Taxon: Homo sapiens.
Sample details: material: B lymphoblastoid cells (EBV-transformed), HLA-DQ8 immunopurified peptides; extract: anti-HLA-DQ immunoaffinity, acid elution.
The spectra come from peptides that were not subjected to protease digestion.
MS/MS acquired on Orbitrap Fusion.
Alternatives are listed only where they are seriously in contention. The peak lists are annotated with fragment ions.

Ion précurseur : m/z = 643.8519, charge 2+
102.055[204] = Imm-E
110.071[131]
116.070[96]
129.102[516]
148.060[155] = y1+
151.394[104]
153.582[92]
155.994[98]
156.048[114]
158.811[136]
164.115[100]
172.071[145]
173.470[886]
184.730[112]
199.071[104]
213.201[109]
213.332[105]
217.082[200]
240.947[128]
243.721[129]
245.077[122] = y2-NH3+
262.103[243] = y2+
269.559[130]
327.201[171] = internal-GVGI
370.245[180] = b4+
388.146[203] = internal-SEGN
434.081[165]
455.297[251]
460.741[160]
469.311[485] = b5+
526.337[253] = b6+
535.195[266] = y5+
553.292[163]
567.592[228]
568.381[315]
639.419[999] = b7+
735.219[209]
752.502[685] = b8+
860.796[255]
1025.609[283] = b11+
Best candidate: IAKGVGIISEGNE, very strong, 99%
Modifications: none; Chemical formula: C55H95N15O20; Monoisotopic mass: 1285.6878 Da; Precursor error: +1.1 ppm; Matched intensity: 45%; Bonds covered: 7 of 12; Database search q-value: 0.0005; Precursor neutral mass: 1285.689 Da